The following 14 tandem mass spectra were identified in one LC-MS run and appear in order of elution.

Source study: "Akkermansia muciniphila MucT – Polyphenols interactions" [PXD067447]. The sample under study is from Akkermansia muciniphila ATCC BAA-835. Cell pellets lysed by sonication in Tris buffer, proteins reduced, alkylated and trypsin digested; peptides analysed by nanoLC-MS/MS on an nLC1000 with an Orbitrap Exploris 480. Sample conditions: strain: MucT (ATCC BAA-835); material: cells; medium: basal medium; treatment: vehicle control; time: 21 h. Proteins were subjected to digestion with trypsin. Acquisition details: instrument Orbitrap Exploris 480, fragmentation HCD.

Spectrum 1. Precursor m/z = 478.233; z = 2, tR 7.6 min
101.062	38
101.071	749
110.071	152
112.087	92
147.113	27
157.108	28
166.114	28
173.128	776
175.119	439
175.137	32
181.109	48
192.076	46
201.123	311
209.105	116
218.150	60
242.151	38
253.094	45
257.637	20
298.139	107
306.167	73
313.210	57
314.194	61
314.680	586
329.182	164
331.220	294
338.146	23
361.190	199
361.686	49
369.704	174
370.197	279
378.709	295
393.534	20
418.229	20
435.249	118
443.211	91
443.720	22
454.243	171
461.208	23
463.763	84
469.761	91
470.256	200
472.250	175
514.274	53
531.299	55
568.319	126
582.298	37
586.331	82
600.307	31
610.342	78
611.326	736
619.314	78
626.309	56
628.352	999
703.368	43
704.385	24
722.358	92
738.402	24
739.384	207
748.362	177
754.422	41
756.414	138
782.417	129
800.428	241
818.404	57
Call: HDVSDQVR (0.90)
Mods: none
Elemental formula: C38H62N14O15
Measured neutral mass: 954.451 Da
Order not shown by the fragments: V3-V7
Marked peaks: 101.07 -> imm Q, 110.07 -> imm H, 112.09 -> imm R-NH3, 157.11 -> y(1)-H2O, 175.12 -> y(1), 253.09 -> b(2), 703.37 -> y(6), 818.40 -> y(7)

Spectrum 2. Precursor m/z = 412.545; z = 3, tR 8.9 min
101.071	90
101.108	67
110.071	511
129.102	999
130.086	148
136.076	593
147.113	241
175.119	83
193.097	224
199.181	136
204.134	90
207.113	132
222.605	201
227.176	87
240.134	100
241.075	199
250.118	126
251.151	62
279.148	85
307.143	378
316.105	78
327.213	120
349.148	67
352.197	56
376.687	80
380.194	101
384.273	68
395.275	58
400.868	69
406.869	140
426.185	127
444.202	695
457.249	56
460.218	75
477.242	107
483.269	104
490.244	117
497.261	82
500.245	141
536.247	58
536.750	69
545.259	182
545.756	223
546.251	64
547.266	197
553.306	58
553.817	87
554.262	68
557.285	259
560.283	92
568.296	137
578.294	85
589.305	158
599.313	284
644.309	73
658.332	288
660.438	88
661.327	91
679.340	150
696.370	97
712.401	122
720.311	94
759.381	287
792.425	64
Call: KQGYTTIHCGK (0.99)
Mods: none
Elemental formula: C53H86N16O16S
Measured neutral mass: 1234.613 Da
Order not shown by the fragments: Q2-Y4
Marked peaks: 101.07 -> imm Q, 101.11 -> a(1), 110.07 -> imm H, 129.10 -> y(1)-H2O, 130.09 -> y(1)-NH3, 136.08 -> imm Y, 147.11 -> y(1), 204.13 -> y(2), 222.61 -> y(4)^2+, 240.13 -> b(2)-NH3, 241.08 -> int HC, 251.15 -> int IH, 279.15 -> y(5)^2+, 307.14 -> y(3), 349.15 -> int QGY, 352.20 -> int TIH, 380.19 -> y(7)^2+, 406.87 -> precursor-NH3^3+, 444.20 -> y(4), 460.22 -> b(4)-NH3, 477.24 -> b(4), 536.75 -> b(10)-NH3^2+, 545.26 -> b(10)^2+, 545.76 -> y(10)-NH3^2+, 554.26 -> y(10)^2+, 557.29 -> y(5), 560.28 -> b(5)-H2O, 578.29 -> b(5), 658.33 -> y(6), 661.33 -> b(6)-H2O, 679.34 -> b(6), 759.38 -> y(7), 792.43 -> b(7)

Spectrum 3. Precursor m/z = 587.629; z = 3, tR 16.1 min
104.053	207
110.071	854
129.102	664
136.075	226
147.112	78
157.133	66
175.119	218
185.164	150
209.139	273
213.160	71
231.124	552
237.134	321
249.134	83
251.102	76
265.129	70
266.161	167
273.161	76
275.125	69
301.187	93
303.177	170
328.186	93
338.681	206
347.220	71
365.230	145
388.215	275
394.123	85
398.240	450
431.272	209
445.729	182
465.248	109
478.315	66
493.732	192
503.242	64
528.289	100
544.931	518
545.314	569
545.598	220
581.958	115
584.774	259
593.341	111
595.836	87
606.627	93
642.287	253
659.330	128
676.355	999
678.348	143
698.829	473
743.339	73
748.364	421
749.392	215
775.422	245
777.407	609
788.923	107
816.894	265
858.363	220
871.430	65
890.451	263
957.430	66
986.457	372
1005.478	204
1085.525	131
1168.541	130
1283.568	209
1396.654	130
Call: KHVLDYDDVMNKQR (0.99)
Mods: none
Elemental formula: C75H121N23O24S
Measured neutral mass: 1759.865 Da
Order not shown by the fragments: none
Marked peaks: 104.05 -> imm M, 110.07 -> imm H, 136.08 -> imm Y, 175.12 -> y(1), 185.16 -> int VL-CO, 209.14 -> int HV-CO, 213.16 -> int VL, 237.13 -> int HV, 249.13 -> b(2)-NH3, 266.16 -> b(2), 273.16 -> y(4)^2+, 303.18 -> y(2), 328.19 -> int VLD, 338.68 -> y(5)^2+, 347.22 -> b(3)-H2O, 365.23 -> b(3), 388.22 -> y(6)^2+, 394.12 -> int DYD, 431.27 -> y(3), 445.73 -> y(7)^2+, 465.25 -> int HVLD, 478.32 -> b(4), 493.73 -> b(8)^2+, 503.24 -> y(8)^2+, 528.29 -> y(4)-NH3, 544.93 -> y(13)^3+, 545.31 -> y(4), 581.96 -> precursor-NH3^3+, 584.77 -> y(9)^2+, 593.34 -> b(5), 642.29 -> y(10)^2+, 659.33 -> y(5)-NH3, 676.36 -> y(5), 698.83 -> y(11)^2+, 748.36 -> y(12)^2+, 775.42 -> y(6), 816.89 -> y(13)^2+, 871.43 -> b(7), 890.45 -> y(7), 986.46 -> b(8), 1005.48 -> y(8), 1085.53 -> b(9), 1168.54 -> y(9), 1283.57 -> y(10), 1396.65 -> y(11)

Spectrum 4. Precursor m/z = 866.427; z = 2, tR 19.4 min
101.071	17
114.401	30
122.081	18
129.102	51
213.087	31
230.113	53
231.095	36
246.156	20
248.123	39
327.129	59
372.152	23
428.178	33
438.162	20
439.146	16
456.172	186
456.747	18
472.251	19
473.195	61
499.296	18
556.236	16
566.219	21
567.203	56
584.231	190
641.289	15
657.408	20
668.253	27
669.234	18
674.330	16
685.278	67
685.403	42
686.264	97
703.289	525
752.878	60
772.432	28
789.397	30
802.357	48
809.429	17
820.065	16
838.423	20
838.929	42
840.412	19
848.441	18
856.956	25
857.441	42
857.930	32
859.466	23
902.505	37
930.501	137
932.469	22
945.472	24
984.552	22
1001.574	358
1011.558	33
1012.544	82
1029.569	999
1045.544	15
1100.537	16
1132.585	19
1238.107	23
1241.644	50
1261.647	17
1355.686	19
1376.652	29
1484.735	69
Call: QRTLSVSSAVPDNEQT (0.99)
Mods: none
Elemental formula: C70H118N22O29
Measured neutral mass: 1730.839 Da
Order not shown by the fragments: Q1-L4, S5-V6, P11-D12, Q15-T16
Marked peaks: 101.07 -> a(1), 213.09 -> int PD, 230.11 -> y(2)-H2O, 231.10 -> y(2)-NH3, 248.12 -> y(2), 327.13 -> int PDN, 372.15 -> int NEQ, 456.17 -> int PDNE, 456.75 -> b(9)-H2O^2+, 473.20 -> y(4)-H2O, 499.30 -> b(4), 584.23 -> int PDNEQ, 657.41 -> a(6), 685.28 -> y(6)-H2O, 685.40 -> b(6), 686.26 -> y(6)-NH3, 703.29 -> y(6), 772.43 -> b(7), 802.36 -> y(7), 859.47 -> b(8), 902.51 -> a(9), 930.50 -> b(9), 1001.57 -> a(10), 1011.56 -> b(10)-H2O, 1012.54 -> b(10)-NH3, 1029.57 -> b(10), 1241.64 -> b(12), 1355.69 -> b(13), 1484.74 -> b(14)

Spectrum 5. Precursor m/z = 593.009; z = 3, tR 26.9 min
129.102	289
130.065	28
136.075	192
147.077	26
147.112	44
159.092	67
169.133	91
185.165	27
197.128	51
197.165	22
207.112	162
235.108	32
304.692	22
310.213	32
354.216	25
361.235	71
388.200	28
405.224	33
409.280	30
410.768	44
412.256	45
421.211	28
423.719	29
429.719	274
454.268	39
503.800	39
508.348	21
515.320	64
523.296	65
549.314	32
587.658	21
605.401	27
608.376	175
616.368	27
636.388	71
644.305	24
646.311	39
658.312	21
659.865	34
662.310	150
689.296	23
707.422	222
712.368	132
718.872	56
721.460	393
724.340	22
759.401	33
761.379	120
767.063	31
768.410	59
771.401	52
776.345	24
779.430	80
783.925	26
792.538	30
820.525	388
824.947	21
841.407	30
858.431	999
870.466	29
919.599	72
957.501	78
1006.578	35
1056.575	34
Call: KSPVPVLVVPVTREEQ (0.90)
Mods: none
Elemental formula: C80H137N21O24
Measured neutral mass: 1776.005 Da
Order not shown by the fragments: K1-V4, P5-V6, T12-E15
Marked peaks: 147.08 -> y(1), 169.13 -> int PV-CO, 197.13 -> int PV, 304.69 -> b(6)^2+, 310.21 -> int PVL, 361.24 -> b(7)^2+, 409.28 -> int VPVL, 410.77 -> b(8)^2+, 412.26 -> b(4), 429.72 -> y(7)^2+, 508.35 -> int PVLVV, 605.40 -> int PVPVLV, 608.38 -> b(6), 644.31 -> y(5)-H2O, 662.31 -> y(5), 721.46 -> b(7), 761.38 -> y(6), 792.54 -> a(8), 820.53 -> b(8), 841.41 -> y(7)-NH3, 858.43 -> y(7), 919.60 -> b(9), 957.50 -> y(8), 1056.58 -> y(9)

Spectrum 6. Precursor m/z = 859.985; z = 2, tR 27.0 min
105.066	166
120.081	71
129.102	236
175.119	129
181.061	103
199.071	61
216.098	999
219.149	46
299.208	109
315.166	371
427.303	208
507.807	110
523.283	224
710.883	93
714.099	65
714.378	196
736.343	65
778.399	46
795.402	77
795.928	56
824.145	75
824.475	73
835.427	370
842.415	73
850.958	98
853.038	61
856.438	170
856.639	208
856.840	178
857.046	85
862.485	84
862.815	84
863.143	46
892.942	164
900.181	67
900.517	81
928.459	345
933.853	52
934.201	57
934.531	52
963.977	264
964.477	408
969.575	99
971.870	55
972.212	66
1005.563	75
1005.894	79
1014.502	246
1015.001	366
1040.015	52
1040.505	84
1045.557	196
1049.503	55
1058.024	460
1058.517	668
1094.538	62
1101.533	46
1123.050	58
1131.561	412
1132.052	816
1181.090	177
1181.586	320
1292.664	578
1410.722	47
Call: KGIKPTWLYTVEGAR (0.90)
Mods: none
Elemental formula: C80H127N21O21
Measured neutral mass: 1717.955 Da
Order not shown by the fragments: G2-I3, P5-L8, Y9-A14
Marked peaks: 175.12 -> y(1), 299.21 -> b(3), 427.30 -> b(4), 710.88 -> y(12)^2+, 795.40 -> y(7), 795.93 -> y(14)^2+, 1292.66 -> y(11)

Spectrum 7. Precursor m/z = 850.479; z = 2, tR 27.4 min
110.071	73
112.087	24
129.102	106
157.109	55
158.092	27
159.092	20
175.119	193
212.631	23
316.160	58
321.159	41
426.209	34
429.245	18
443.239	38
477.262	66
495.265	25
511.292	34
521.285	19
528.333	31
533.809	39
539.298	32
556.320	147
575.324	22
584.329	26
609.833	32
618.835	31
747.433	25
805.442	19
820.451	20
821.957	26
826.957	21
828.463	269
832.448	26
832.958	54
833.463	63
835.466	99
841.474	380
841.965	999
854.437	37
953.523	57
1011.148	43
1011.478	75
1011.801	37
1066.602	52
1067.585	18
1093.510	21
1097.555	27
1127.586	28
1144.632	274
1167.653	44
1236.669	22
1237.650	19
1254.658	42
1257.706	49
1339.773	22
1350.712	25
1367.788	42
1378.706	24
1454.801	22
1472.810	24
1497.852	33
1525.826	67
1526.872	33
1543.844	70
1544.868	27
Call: RANTIPSNVLTSISAR (0.99)
Mods: none
Elemental formula: C71H126N24O24
Measured neutral mass: 1698.943 Da
Order not shown by the fragments: N3-T4, P6-N8
Marked peaks: 112.09 -> imm R-NH3, 157.11 -> y(1)-H2O, 158.09 -> y(1)-NH3, 175.12 -> y(1), 316.16 -> y(3)-NH3, 426.21 -> b(4)-NH3, 429.25 -> y(4)-NH3, 443.24 -> b(4), 477.26 -> b(9)^2+, 533.81 -> b(10)^2+, 539.30 -> b(5)-NH3, 556.32 -> b(5), 575.32 -> b(11)-H2O^2+, 584.33 -> b(11)^2+, 618.84 -> b(12)-H2O^2+, 747.43 -> y(7), 841.47 -> precursor-H2O^2+, 841.97 -> precursor-NH3^2+, 854.44 -> b(8), 953.52 -> b(9), 1066.60 -> b(10), 1127.59 -> y(11)-NH3, 1144.63 -> y(11), 1167.65 -> b(11), 1236.67 -> b(12)-H2O, 1237.65 -> b(12)-NH3, 1254.66 -> b(12), 1257.71 -> y(12), 1339.77 -> a(13), 1350.71 -> b(13)-NH3, 1367.79 -> b(13), 1454.80 -> b(14), 1472.81 -> y(14), 1525.83 -> b(15), 1543.84 -> y(15)

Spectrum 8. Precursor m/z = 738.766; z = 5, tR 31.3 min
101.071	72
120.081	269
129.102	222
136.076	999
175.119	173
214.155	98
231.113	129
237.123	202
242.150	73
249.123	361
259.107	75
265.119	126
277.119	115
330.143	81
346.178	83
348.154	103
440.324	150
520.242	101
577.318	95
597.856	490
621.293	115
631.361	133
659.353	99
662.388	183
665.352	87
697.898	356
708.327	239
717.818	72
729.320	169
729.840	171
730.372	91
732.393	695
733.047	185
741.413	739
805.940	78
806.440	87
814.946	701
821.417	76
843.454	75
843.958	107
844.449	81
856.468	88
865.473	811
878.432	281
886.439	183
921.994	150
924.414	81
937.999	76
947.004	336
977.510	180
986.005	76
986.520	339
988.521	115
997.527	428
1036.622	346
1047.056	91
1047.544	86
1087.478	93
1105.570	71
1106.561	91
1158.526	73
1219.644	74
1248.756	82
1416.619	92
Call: EFAYESNHLSAGQYVTYTFSAEPSAIRPIRER (0.90)
Mods: none
Elemental formula: C165H245N45O52
Measured neutral mass: 3688.794 Da
Order not shown by the fragments: E1-F2, Y4-Q13, A21-E22, P23-E31
Marked peaks: 101.07 -> imm Q, 120.08 -> imm F, 136.08 -> imm Y, 175.12 -> y(1), 237.12 -> int TY-CO, 249.12 -> a(2), 259.11 -> b(2)-H2O, 265.12 -> int TY, 277.12 -> b(2), 330.14 -> b(3)-H2O, 348.15 -> b(3), 577.32 -> y(15)^3+, 597.86 -> y(10)^2+, 665.35 -> y(17)^3+, 697.90 -> y(12)^2+, 717.82 -> b(13)^2+, 741.41 -> y(13)^2+, 805.94 -> y(14)-H2O^2+, 806.44 -> y(14)-NH3^2+, 814.95 -> y(14)^2+, 856.47 -> y(15)-H2O^2+, 865.47 -> y(15)^2+, 938.00 -> y(16)-H2O^2+, 947.00 -> y(16)^2+, 997.53 -> y(17)^2+, 1047.06 -> y(18)^2+, 1416.62 -> b(13)-H2O
Looks chimeric with: QLEGVGRPGDLLVGLSTSGNSR, charge 3, m/z 738.06; its peaks: 242.15 -> b(2), 621.29 -> y(6), 708.33 -> y(7), 821.42 -> y(8), 878.43 -> y(9)

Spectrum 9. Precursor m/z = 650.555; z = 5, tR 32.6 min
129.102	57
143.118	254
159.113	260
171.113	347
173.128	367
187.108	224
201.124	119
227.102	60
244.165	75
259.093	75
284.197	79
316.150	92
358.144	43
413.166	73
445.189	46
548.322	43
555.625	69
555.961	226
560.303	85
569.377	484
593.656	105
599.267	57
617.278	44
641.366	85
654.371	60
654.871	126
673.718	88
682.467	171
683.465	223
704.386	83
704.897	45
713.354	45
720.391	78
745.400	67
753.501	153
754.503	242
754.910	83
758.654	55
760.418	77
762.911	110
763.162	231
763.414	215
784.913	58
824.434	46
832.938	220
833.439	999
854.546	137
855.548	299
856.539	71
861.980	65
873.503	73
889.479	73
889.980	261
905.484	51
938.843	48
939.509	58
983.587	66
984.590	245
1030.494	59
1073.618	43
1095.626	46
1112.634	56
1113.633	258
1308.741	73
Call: SIAYTFLYRDPAKTLTAAEVDAAHQRVLK (0.90)
Mods: none
Elemental formula: C147H234N40O43
Measured neutral mass: 3247.739 Da
Order not shown by the fragments: S1-I2, A3-Y4, T5-D10, A12-K13, T14-L15, A17-K29
Marked peaks: 129.10 -> y(1)-H2O, 173.13 -> a(2), 201.12 -> b(2), 244.17 -> a(3), 641.37 -> y(18)^3+, 673.72 -> y(19)^3+, 704.39 -> y(13)^2+, 754.91 -> y(14)^2+, 861.98 -> y(16)^2+, 938.84 -> y(25)^3+
Looks chimeric with: SVEETALPLLAR, charge 2, m/z 649.87; its peaks: 187.11 -> b(2), 316.15 -> b(3), 569.38 -> y(5), 617.28 -> b(6), 753.50 -> y(7), 854.55 -> y(8), 983.59 -> y(9), 1112.63 -> y(10)

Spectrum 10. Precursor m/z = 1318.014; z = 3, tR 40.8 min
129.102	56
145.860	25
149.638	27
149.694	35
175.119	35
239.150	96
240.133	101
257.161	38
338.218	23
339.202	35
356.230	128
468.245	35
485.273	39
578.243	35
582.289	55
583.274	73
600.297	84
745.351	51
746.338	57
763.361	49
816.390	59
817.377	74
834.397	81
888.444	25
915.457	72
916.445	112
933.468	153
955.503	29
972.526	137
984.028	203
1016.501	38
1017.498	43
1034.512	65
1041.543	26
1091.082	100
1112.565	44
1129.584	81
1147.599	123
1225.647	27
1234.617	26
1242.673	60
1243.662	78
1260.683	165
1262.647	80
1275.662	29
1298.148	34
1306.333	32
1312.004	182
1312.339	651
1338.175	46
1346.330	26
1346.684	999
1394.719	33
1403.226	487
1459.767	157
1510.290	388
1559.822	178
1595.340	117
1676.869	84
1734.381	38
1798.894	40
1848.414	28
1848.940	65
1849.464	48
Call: QKVEDYAVTILPAGGNDVDLYQRTFSVPPGFQSALR (0.90)
Mods: none
Elemental formula: C178H275N47O55
Measured neutral mass: 3951.020 Da
Order not shown by the fragments: Q1-K2, G14-D17, L20-V27, P28-L35
Marked peaks: 175.12 -> y(1), 239.15 -> b(2)-H2O, 240.13 -> b(2)-NH3, 257.16 -> b(2), 338.22 -> b(3)-H2O, 339.20 -> b(3)-NH3, 356.23 -> b(3), 468.25 -> b(4)-NH3, 485.27 -> b(4), 582.29 -> b(5)-H2O, 583.27 -> b(5)-NH3, 600.30 -> b(5), 745.35 -> b(6)-H2O, 746.34 -> b(6)-NH3, 763.36 -> b(6), 816.39 -> b(7)-H2O, 817.38 -> b(7)-NH3, 834.40 -> b(7), 915.46 -> b(8)-H2O, 916.45 -> b(8)-NH3, 933.47 -> b(8), 955.50 -> y(9)-NH3, 972.53 -> y(9), 984.03 -> y(17)^2+, 1016.50 -> b(9)-H2O, 1017.50 -> b(9)-NH3, 1034.51 -> b(9), 1041.54 -> y(18)^2+, 1091.08 -> y(19)^2+, 1129.58 -> b(10)-H2O, 1147.60 -> b(10), 1242.67 -> b(11)-H2O, 1243.66 -> b(11)-NH3, 1260.68 -> b(11), 1262.65 -> y(23)^2+, 1298.15 -> y(24)^2+, 1312.00 -> precursor-H2O^3+, 1312.34 -> precursor-NH3^3+, 1338.18 -> y(25)-NH3^2+, 1346.68 -> y(25)^2+, 1394.72 -> y(26)-NH3^2+, 1403.23 -> y(26)^2+, 1459.77 -> y(27)^2+, 1510.29 -> y(28)^2+, 1559.82 -> y(29)^2+, 1595.34 -> y(30)^2+, 1676.87 -> y(31)^2+, 1734.38 -> y(32)^2+, 1798.89 -> y(33)^2+

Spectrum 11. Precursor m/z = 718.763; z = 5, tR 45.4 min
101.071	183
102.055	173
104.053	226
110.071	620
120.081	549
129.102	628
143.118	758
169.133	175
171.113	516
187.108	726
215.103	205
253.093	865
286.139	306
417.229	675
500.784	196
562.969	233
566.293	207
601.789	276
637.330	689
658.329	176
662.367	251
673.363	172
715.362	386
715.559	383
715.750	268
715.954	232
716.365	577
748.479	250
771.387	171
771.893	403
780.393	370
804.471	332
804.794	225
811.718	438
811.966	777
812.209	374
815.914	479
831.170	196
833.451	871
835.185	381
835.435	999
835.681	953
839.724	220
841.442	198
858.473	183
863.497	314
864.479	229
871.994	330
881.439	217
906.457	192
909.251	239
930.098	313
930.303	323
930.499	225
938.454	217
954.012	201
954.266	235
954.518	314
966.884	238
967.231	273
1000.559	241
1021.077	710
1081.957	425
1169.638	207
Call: HDPRYLQEYIKTGINMAQSAASDHDFTVLIR (0.85)
Mods: none
Elemental formula: C158H245N45O49S
Measured neutral mass: 3588.779 Da
Order not shown by the fragments: H1-D2, P3-Y9, K11-I14, S19-A20, A21-D23, F26-R31
Marked peaks: 101.07 -> imm Q, 102.06 -> imm E, 104.05 -> imm M, 110.07 -> imm H, 120.08 -> imm F, 253.09 -> b(2), 500.78 -> y(8)^2+, 601.79 -> b(9)^2+, 637.33 -> y(11)^2+, 658.33 -> b(10)^2+, 715.36 -> precursor-NH3^5+, 715.56 -> precursor-NH3^5+ 13C, 716.37 -> y(13)^2+, 748.48 -> y(6), 771.39 -> y(14)-H2O^2+, 771.89 -> y(14)-NH3^2+, 780.39 -> y(14)^2+, 815.91 -> y(15)^2+, 863.50 -> y(7), 881.44 -> y(16)^2+, 906.46 -> b(15)-NH3^2+, 938.45 -> y(17)^2+, 1000.56 -> y(8)

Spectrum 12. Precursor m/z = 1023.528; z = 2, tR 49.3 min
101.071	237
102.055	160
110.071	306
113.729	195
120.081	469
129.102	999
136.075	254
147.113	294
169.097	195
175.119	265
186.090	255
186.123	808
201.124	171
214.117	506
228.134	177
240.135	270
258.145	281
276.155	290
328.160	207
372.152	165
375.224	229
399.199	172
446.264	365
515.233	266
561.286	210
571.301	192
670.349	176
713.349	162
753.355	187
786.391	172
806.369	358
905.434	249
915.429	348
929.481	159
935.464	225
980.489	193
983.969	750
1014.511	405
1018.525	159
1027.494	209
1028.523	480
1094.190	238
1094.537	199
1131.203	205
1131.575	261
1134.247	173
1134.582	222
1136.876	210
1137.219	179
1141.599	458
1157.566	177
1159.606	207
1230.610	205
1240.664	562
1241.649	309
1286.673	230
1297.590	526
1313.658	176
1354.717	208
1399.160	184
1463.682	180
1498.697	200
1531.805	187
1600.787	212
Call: GRWDSIAELLVNMDAVEK (0.90)
Mods: none
Elemental formula: C89H144N24O29S
Measured neutral mass: 2045.041 Da
Order not shown by the fragments: G1-D4, S5-A7
Marked peaks: 102.06 -> imm E, 129.10 -> y(1)-H2O, 147.11 -> y(1), 258.15 -> y(2)-H2O, 276.16 -> y(2), 375.22 -> y(3), 446.26 -> y(4), 515.23 -> b(4), 561.29 -> y(5), 571.30 -> b(10)^2+, 786.39 -> b(7), 806.37 -> y(7), 905.43 -> y(8), 915.43 -> b(8), 1014.51 -> precursor-H2O^2+, 1018.53 -> y(9), 1028.52 -> b(9), 1141.60 -> b(10), 1240.66 -> b(11), 1313.66 -> y(12)-H2O, 1354.72 -> b(12), 1531.81 -> y(14), 1600.79 -> b(14)

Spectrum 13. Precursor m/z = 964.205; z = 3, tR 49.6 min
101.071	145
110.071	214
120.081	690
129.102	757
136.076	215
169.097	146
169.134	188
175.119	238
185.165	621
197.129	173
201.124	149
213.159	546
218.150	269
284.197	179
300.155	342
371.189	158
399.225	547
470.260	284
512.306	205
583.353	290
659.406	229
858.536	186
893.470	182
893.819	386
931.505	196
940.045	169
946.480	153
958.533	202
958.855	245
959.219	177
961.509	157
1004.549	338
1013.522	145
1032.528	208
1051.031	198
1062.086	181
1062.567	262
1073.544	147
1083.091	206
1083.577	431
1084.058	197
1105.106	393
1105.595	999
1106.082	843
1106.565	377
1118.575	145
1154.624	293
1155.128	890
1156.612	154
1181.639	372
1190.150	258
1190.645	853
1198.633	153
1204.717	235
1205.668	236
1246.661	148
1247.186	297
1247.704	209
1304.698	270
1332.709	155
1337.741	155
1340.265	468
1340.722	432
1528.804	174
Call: VLADLAVSDEKAFDVIFAQAKKAIEAK (0.90)
Mods: none
Elemental formula: C132H216N32O40
Measured neutral mass: 2889.593 Da
Order not shown by the fragments: V1-L2, S8-E10, K11-I16, F17-Q19, A20-K21, K22-E25, A26-K27
Marked peaks: 101.07 -> imm Q, 120.08 -> imm F, 129.10 -> y(1)-H2O, 185.17 -> a(2), 201.12 -> y(2)-NH3, 213.16 -> b(2), 218.15 -> y(2), 284.20 -> b(3), 300.16 -> int LAD, 399.23 -> b(4), 512.31 -> b(5), 583.35 -> b(6), 659.41 -> y(6), 858.54 -> y(8), 958.53 -> precursor-NH3^3+, 1013.52 -> b(10), 1105.11 -> y(20)^2+, 1154.62 -> y(21)^2+, 1181.64 -> y(22)-NH3^2+, 1190.15 -> y(22)^2+, 1204.72 -> y(11)

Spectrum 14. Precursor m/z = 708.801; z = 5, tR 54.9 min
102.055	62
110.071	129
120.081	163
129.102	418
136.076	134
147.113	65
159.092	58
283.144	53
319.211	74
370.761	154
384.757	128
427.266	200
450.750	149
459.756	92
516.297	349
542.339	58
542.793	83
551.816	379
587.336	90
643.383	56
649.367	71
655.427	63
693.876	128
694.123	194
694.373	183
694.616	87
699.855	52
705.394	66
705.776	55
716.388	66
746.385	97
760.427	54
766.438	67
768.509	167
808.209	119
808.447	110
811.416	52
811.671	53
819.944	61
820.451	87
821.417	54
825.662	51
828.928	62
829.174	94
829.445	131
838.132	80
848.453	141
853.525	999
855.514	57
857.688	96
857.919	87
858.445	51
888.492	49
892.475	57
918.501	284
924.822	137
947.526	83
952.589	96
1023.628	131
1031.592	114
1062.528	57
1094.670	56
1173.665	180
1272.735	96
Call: GRVTKLLPYGAFVELEKGVEGLVHVSELSWVK (0.90)
Mods: none
Elemental formula: C165H263N41O45
Measured neutral mass: 3538.969 Da
Order not shown by the fragments: G1-K5, G10-E14, L15-K17, G18-V23, S26-V31
Marked peaks: 102.06 -> imm E, 110.07 -> imm H, 120.08 -> imm F, 129.10 -> y(1)-H2O, 136.08 -> imm Y, 147.11 -> y(1), 159.09 -> imm W, 319.21 -> b(6)-H2O^2+, 384.76 -> b(7)^2+, 542.34 -> b(5), 542.79 -> y(9)^2+, 643.38 -> b(12)-H2O^2+, 655.43 -> b(6), 705.39 -> precursor-NH3^5+, 766.44 -> b(14)^2+, 768.51 -> b(7), 819.94 -> y(15)^2+, 820.45 -> y(15)^2+ 13C, 838.13 -> y(23)^3+, 848.45 -> y(7), 892.48 -> y(24)^3+, 924.82 -> y(25)^3+, 947.53 -> y(8)